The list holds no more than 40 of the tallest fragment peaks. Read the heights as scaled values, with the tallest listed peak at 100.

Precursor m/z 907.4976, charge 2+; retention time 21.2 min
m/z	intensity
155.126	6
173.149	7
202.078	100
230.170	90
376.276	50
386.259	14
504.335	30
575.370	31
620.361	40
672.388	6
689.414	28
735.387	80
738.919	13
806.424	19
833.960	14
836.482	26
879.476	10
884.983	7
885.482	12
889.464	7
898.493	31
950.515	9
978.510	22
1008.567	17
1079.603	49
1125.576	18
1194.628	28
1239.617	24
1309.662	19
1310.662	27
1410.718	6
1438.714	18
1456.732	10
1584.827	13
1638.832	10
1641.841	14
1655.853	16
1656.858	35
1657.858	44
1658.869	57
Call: FK[TMT6plex]DDATAFNAQK[TMT6plex] (prob. 99%)
Modified residues: a TMT 6/10/11-plex tag on K2 and a TMT 6/10/11-plex tag on K12
Calculated mass: 1812.9776 Da
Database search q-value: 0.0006
Annotated peaks: y1 376.276, y2 504.335, y3 575.370, y4 689.414, y5 836.482, y7 1008.567, y8 1079.603, y9 1194.628, y10 1309.662, y11 2+ 833.960, b3 620.361, b4 735.387, b5 806.424, b7 978.510, b8 1125.576, b9 1239.617, b10 1310.662, b11 1438.714, y4-NH3 672.388, b6-H2O 889.464, a7 950.515, a11 1410.718, precursor-H2O 2+ 898.493, tag ion 230.170

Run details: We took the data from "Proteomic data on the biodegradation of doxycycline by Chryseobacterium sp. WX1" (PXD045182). Source species: Chryseobacterium sp. P567. Sample conditions: strain: WX1; material: cells; time: 24 h; medium: doxycycline degradation medium. The digesting enzyme was trypsin. Data were collected with HCD fragmentation on Orbitrap Exploris 480.